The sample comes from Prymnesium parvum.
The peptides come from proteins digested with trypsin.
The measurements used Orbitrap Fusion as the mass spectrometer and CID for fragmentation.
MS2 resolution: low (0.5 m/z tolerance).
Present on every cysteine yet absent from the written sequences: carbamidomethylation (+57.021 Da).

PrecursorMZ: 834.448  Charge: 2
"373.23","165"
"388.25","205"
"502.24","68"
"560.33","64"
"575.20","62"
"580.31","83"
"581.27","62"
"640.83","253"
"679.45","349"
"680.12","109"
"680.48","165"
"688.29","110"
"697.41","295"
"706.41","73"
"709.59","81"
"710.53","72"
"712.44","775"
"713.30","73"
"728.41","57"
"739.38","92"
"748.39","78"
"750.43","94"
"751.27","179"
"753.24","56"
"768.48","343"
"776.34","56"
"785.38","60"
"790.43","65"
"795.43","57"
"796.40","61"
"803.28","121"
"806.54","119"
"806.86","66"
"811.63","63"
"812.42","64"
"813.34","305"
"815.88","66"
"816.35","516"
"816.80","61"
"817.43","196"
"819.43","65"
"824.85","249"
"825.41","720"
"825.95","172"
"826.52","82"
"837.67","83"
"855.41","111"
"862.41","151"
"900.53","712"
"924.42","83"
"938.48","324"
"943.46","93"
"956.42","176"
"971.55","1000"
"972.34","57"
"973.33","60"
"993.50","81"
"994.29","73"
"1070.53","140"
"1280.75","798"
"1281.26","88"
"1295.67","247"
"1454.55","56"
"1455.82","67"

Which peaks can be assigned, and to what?
* 373.23 = y3+
* 388.25 = b4+
* 502.24 = y4+
* 580.31 = b6-H2O+
* 640.83 = y12++
* 679.45 = b7-H2O+
* 697.41 = b7+
* 712.44 = y6+
* 713.30 = y6+ 13C
* 739.38 = y14-H2O++
* 748.39 = y14++
* 750.43 = b8-H2O+
* 768.48 = b8+
* 795.43 = y7-H2O+
* 796.40 = y7-NH3+
* 813.34 = y7+
* 825.41 = precursor-H2O++
* 855.41 = b9+
* 900.53 = y8+
* 938.48 = b10-H2O+
* 956.42 = b10+
* 971.55 = y9+
* 1070.53 = y10+
* 1280.75 = y12+
* 1295.67 = b13+

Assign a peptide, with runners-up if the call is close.
* ATNTPLVASTPLETPR, 99%

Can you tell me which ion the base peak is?
It is y9+ at m/z 971.55: the last 9 residues (ASTPLETPR), charge 1+.